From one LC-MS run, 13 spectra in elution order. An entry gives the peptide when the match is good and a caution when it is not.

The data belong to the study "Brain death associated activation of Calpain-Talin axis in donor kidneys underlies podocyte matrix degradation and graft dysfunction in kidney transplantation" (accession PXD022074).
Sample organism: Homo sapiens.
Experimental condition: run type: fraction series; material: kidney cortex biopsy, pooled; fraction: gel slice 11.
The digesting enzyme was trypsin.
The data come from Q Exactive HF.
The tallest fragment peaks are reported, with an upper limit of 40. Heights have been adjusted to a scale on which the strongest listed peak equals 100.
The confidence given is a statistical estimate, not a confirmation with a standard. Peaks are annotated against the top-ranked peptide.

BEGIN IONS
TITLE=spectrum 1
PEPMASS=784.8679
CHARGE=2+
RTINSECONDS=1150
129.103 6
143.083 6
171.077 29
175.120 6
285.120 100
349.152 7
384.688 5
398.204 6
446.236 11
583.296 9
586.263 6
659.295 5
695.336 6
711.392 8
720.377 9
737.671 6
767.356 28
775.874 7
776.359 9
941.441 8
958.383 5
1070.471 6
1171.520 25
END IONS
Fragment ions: 446.236 (y4) | 583.296 (y5 +H) | 711.392 (y6 +K) | 941.441 (y8 +DD) | 1070.471 (y9 +E) | 1171.520 (y10 +T) | 586.263 (y10++) | 171.077 (b2 +[+26.0157]-SG) | 285.120 (b3 +N) | 398.204 (b4 +L) | 129.103 (y1-H2O) | 143.083 (a2) | 775.874 (precursor-H2O++) | 776.359 (precursor-NH3++)
Best match: [+26.0157]-SGNLTEDDKHNNAK - 85%
Mods: an acetaldehyde adduct on the N-terminus | Protein's organism: Homo sapiens | Order not shown by the fragments: S1-G2, N11-K14

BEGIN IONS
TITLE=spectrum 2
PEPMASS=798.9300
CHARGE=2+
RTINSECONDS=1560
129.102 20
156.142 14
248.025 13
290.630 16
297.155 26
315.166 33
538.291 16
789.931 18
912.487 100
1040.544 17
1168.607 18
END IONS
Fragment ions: 912.487 (y9) | 1040.544 (y10 +Q) | 1168.607 (y11 +Q) | 315.166 (b3 +QSV) | 129.102 (y1-H2O) | 297.155 (b3-H2O) | 538.291 (b5-H2O) | 789.931 (precursor-NH3++)
Best match: QSVIQQPAPDRGTAK via the M+1 peak - 90%
Mods: none | Protein's organism: Homo sapiens | Order not shown by the fragments: Q1-V3, P7-K15

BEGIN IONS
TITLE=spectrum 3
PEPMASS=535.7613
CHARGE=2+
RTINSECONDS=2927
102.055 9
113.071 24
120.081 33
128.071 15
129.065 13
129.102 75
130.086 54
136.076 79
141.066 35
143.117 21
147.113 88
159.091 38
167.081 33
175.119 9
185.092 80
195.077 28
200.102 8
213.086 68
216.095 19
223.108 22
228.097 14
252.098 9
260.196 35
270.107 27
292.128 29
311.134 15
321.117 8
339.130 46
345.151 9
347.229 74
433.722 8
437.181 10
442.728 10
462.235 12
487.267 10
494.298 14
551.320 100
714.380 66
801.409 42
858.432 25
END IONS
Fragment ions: 147.113 (y1 +K) | 260.196 (y2 +L) | 347.229 (y3 +S) | 494.298 (y4 +F) | 551.320 (y5 +G) | 714.380 (y6 +Y) | 801.409 (y7 +S) | 858.432 (y8 +G) | 213.086 (b2 +[+26.0157]-EG) | 270.107 (b3 +G) | 129.102 (y1-H2O) | 130.086 (y1-NH3) | 195.077 (b2-H2O) | 252.098 (b3-H2O) | 339.130 (b4-H2O) | 128.071 (a1) | 185.092 (a2) | 292.128 (int GFS) | 102.055 (E immonium) | 120.081 (F immonium) | 136.076 (Y immonium)
Best match: [+26.0157]-EGGSYGFSLK - 85%
Mods: an acetaldehyde adduct on the N-terminus | Protein's organism: Homo sapiens | Order not shown by the fragments: E1-G2

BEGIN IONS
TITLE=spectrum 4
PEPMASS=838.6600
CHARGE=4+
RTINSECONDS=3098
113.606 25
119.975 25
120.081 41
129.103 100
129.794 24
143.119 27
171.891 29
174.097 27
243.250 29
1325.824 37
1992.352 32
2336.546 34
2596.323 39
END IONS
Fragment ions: none
Best match: no confident match

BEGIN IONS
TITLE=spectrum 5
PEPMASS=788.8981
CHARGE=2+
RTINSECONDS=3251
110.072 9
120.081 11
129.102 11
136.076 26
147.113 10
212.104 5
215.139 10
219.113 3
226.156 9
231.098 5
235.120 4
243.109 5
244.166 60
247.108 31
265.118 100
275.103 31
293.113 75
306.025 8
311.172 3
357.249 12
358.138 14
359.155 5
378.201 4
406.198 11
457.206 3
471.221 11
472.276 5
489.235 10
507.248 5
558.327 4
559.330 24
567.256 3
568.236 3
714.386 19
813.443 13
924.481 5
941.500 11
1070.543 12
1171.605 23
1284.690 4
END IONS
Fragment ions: 147.113 (y1 +K) | 244.166 (y2 +P) | 357.249 (y3 +L) | 472.276 (y4 +D) | 714.386 (y6 +NQ) | 813.443 (y7 +V) | 941.500 (y8 +Q) | 1070.543 (y9 +E) | 1171.605 (y10 +T) | 1284.690 (y11 +L) | 293.113 (b2 +[+42.0106]-SY) | 406.198 (b3 +L) | 507.248 (b4 +T) | 129.102 (y1-H2O) | 226.156 (y2-H2O) | 924.481 (y8-NH3) | 275.103 (b2-H2O) | 489.235 (b4-H2O) | 265.118 (a2) | 378.201 (a3) | 215.139 (int LT) | 231.098 (int TE) | 243.109 (int NQ) | 358.138 (int NQD) | 359.155 (int TEQ) | 457.206 (int VNQD) | 471.221 (int EQVN) | 136.076 (Y immonium)
Best match: [+42.0106]-SYLTEQVNQDLPK - 85%
Mods: acetylation on the N-terminus | Protein's organism: Homo sapiens | Order not shown by the fragments: S1-Y2, N8-Q9

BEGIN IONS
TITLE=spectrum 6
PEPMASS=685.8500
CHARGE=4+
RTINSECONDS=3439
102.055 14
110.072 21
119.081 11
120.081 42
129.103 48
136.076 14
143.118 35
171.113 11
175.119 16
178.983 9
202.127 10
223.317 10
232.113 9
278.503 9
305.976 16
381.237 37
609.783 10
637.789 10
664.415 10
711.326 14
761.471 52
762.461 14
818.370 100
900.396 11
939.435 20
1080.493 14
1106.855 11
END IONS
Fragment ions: 175.119 (y1 +R) | 664.415 (y5) | 761.471 (y6 +P) | 381.237 (y6++) | 1080.493 (b8) | 637.789 (b10++ +HG) | 711.326 (b11++ +F) | 818.370 (b13++ +VD) | 939.435 (b15++ +IE) | 102.055 (E immonium) | 110.072 (H immonium) | 120.081 (F immonium) | 136.076 (Y immonium)
Best match: MREYLC[+57.0215]NLHGFVDIETPTLFKR via the M+1 peak - 90%
Mods: carbamidomethylation on C6 | Protein's organism: Homo sapiens | Order not shown by the fragments: M1-L8, H9-G10, V12-D13, I14-E15, T18-K21

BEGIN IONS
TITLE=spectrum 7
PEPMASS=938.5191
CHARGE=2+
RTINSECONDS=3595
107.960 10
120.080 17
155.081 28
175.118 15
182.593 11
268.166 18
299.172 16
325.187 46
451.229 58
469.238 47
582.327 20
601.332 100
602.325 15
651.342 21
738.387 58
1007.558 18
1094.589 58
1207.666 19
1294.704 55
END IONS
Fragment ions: 175.118 (y1 +R) | 601.332 (y5) | 738.387 (y6 +H) | 1007.558 (y9 +GLV) | 1094.589 (y10 +S) | 1207.666 (y11 +L) | 1294.704 (y12 +S) | 155.081 (b2 +[+26.0157]-AG) | 268.166 (b3 +L) | 325.187 (b4 +G) | 469.238 (b6 +SG) | 582.327 (b7 +L) | 451.229 (b6-H2O) | 651.342 (b8-H2O)
Best match: [+26.0157]-AGLGSGLSLSGLVHPELSR - 90%
Mods: an acetaldehyde adduct on the N-terminus | Protein's organism: Homo sapiens | Order not shown by the fragments: A1-G2, S5-G6, G11-V13, P15-S18

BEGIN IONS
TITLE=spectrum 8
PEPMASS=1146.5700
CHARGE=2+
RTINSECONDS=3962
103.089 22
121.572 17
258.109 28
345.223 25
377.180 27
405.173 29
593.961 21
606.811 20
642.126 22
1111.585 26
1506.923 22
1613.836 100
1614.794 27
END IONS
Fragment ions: 345.223 (y3 +AVR) | 1111.585 (y10) | 1613.836 (y14) | 258.109 (b3 +AAD) | 405.173 (b4 +F) | 377.180 (a4)
Best match: AADFLC[+57.0215]PELYTTAWAHVAVR via the M+1 peak - 90%
Mods: carbamidomethylation on C6 | Protein's organism: Homo sapiens | Order not shown by the fragments: A1-D3, L5-C6, P7-Y10, T11-V17, A18-R20

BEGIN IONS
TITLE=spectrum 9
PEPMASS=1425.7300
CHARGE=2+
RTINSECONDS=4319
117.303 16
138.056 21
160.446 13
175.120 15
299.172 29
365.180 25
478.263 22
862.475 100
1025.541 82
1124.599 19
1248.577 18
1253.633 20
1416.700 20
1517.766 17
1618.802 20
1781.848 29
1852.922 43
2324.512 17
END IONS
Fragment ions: 175.120 (y1 +R) | 862.475 (y8) | 1025.541 (y9 +Y) | 1124.599 (y10 +V) | 1253.633 (y11 +E) | 1416.700 (y12 +Y) | 1517.766 (y13 +T) | 1618.802 (y14 +T) | 1781.848 (y15 +Y) | 1852.922 (y16 +A) | 299.172 (b3 +QAV)
Best match: QAVTLGQDLAAYTTYEVYPTFAVTAR via the M+1 peak - 90%
Mods: none | Protein's organism: Homo sapiens | Order not shown by the fragments: Q1-V3, T4-A10, P19-A25

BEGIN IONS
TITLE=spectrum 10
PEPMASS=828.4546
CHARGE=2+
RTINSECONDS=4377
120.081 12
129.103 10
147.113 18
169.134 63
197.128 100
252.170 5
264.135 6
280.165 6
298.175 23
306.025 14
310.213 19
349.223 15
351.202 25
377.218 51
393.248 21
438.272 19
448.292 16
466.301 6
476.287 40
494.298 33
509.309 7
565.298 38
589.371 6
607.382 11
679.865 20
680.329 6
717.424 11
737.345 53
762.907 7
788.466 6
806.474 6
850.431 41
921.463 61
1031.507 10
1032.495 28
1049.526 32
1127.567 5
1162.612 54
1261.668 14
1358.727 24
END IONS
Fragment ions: 147.113 (y1 +K) | 393.248 (y3 +FV) | 565.298 (y5 +GD) | 680.329 (y6 +D) | 737.345 (y7 +G) | 850.431 (y8 +L) | 921.463 (y9 +A) | 1049.526 (y10 +Q) | 1162.612 (y11 +L) | 1261.668 (y12 +V) | 1358.727 (y13 +P) | 679.865 (y13++) | 197.128 (b2 +[+26.0157]-LG) | 298.175 (b3 +T) | 494.298 (b5 +PV) | 607.382 (b6 +L) | 806.474 (b8 +QA) | 129.103 (y1-H2O) | 1031.507 (y10-H2O) | 1032.495 (y10-NH3) | 280.165 (b3-H2O) | 377.218 (b4-H2O) | 476.287 (b5-H2O) | 589.371 (b6-H2O) | 717.424 (b7-H2O) | 788.466 (b8-H2O) | 169.134 (a2) | 466.301 (a5) | 310.213 (int PVL) | 438.272 (int PVLQ) | 509.309 (int PVLQA) | 120.081 (F immonium)
Best match: [+26.0157]-LGTPVLQALGDGDFVK - 65%

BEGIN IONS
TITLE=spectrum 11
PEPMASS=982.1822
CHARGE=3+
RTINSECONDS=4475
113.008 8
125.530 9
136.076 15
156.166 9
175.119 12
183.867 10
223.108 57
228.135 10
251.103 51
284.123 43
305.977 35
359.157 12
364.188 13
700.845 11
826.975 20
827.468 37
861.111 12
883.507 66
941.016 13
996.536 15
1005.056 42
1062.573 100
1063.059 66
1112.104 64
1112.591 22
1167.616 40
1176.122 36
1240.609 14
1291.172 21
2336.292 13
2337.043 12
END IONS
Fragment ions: 175.119 (y1 +R) | 826.975 (y14++) | 883.507 (y15++ +L) | 941.016 (y16++ +D) | 1005.056 (y17++ +Q) | 1062.573 (y18++ +N[+0.9840]) | 1112.104 (y19++ +V) | 1176.122 (y20++ +Q) | 1291.172 (y22++ +TE) | 251.103 (b2 +SY) | 364.188 (b3 +L) | 996.536 (y17-NH3++) | 1167.616 (y20-NH3++) | 223.108 (a2) | 228.135 (int QV) | 359.157 (int TEQ) | 136.076 (Y immonium)
Best match: SYLTEQVN[+0.9840]QDLPKEVLAELEALERR - 90%
Mods: deamidation on N8 | Protein's organism: Homo sapiens | Order not shown by the fragments: S1-Y2, T4-E5, P12-R24

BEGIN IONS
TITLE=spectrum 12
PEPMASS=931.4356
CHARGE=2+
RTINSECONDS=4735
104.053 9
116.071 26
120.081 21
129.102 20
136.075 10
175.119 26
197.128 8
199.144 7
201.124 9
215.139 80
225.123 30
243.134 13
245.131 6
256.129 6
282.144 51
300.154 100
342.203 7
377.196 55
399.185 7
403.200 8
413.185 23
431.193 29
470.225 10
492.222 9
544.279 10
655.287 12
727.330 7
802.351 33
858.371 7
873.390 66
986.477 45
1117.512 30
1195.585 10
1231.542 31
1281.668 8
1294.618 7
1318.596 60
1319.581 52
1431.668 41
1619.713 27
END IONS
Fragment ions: 175.119 (y1 +R) | 377.196 (y3 +MA) | 492.222 (y4 +D) | 655.287 (y5 +Y) | 802.351 (y6 +F) | 873.390 (y7 +A) | 986.477 (y8 +I) | 1117.512 (y9 +M) | 1231.542 (y10 +N) | 1318.596 (y11 +S) | 1431.668 (y12 +L) | 1619.713 (y14 +GM) | 243.134 (b2 +[+42.0106]-TV) | 300.154 (b3 +G) | 431.193 (b4 +M) | 544.279 (b5 +L) | 225.123 (b2-H2O) | 282.144 (b3-H2O) | 413.185 (b4-H2O) | 858.371 (b8-H2O) | 116.071 (a1) | 215.139 (a2) | 403.200 (a4) | 201.124 (int LS) | 245.131 (int ML) | 104.053 (M immonium) | 120.081 (F immonium) | 136.075 (Y immonium)
Best match: [+42.0106]-TVGMLSNMIAFYDMAR - 70%

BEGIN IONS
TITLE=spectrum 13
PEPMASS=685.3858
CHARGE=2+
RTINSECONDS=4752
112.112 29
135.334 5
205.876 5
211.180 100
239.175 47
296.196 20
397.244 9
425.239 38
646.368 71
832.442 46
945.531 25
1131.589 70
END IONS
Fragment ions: 646.368 (y6) | 832.442 (y7 +W) | 945.531 (y8 +L) | 1131.589 (y10 +GE) | 239.175 (b2 +[+26.0157]-VL) | 296.196 (b3 +G) | 425.239 (b4 +E) | 211.180 (a2) | 397.244 (a4)
Best match: [+26.0157]-VLGELWPLFGGR - 35%